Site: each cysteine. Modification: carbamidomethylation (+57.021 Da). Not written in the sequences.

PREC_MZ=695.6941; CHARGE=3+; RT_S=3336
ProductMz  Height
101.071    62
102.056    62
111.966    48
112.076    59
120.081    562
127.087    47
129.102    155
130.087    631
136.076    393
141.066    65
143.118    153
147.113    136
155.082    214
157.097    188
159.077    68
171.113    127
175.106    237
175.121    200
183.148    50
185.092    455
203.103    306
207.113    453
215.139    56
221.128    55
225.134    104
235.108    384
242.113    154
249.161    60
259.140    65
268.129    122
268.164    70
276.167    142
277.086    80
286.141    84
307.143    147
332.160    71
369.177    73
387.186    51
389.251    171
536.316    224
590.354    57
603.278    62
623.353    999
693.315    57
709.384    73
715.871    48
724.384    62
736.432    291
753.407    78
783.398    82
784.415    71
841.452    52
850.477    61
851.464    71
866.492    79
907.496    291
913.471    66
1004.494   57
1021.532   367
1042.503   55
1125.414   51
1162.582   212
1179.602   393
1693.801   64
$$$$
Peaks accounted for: y1 +R (175.121), y2 +T (276.167), y3 +I (389.251), y4 +F (536.316), y5 +S (623.353), y6 +I (736.432), y7 +N (850.477), y8 +G (907.496), y9 +N (1021.532), y11 +GT (1179.602), b2 +TT (203.103), y2-NH3 (259.140), y11-NH3 (1162.582), b2-H2O (185.092), b3-H2O (286.141), b4-H2O (387.186), a2 (175.106), internal PG-CO (127.087), internal GT-H2O (141.066), internal GL-CO (143.118), internal PG (155.082), internal GT (159.077), internal GL (171.113), internal FS-CO (207.113), internal IT (215.139), internal FS (235.108), internal SPG (242.113), internal PGL (268.164), internal FSP (332.160), immonium F (120.081)
Top candidate: TTTTFSPGLGTNGNISFITR [99%]
Modified residues: none; Mass error: +3.2 ppm; Matched intensity: 67%; Bonds covered: 11 of 19; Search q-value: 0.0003; Order taken from the database: T3-L9, G10-T11

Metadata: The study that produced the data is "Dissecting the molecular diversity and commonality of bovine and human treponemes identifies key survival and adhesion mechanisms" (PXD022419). Sample details: organism: Treponema pedis; material: cell pellet. The proteins were cleaved with trypsin. Instrument: Q Exactive.